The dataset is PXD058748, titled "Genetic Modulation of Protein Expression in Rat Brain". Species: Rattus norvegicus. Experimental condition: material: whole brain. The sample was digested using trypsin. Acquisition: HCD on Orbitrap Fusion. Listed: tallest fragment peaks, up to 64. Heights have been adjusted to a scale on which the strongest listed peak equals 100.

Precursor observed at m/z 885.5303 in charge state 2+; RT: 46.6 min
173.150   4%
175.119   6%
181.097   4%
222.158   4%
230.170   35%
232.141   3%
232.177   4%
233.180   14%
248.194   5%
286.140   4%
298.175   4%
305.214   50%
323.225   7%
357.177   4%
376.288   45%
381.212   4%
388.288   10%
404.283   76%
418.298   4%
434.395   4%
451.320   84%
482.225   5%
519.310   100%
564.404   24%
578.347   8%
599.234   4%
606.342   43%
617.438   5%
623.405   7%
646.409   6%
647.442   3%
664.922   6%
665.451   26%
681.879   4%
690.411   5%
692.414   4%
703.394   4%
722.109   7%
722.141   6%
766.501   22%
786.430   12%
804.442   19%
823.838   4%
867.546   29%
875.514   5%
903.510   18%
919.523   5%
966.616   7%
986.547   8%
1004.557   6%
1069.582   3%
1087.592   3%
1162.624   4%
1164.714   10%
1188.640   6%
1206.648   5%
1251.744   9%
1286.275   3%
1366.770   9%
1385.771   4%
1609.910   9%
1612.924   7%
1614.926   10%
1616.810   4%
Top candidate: [TMTpro]-VDSPTVTTTLK[TMTpro]
Match probability: 0.99
Molecular formula: C66[13C]14H138N14[15N]4O25
Theoretical neutral mass: 1769.0432 Da
Precursor error: +1.6 ppm
Observed mass: 1769.046 Da
Order not shown by the fragments: none
Assigned peaks: [(451.320, "y1"), (564.404, "y2"), (665.451, "y3"), (766.501, "y4"), (867.546, "y5"), (966.616, "y6"), (1164.714, "y8"), (1251.744, "y9"), (1366.770, "y10"), (404.283, "b1"), (519.310, "b2"), (606.342, "b3"), (703.394, "b4"), (804.442, "b5"), (903.510, "b6"), (1004.557, "b7"), (1206.648, "b9"), (647.442, "y3-H2O"), (786.430, "b5-H2O"), (986.547, "b7-H2O"), (1087.592, "b8-H2O"), (1188.640, "b9-H2O"), (376.288, "a1"), (578.347, "a3"), (875.514, "a6"), (286.140, "internal SPT"), (298.175, "internal PTV"), (305.214, "cleaved tag")]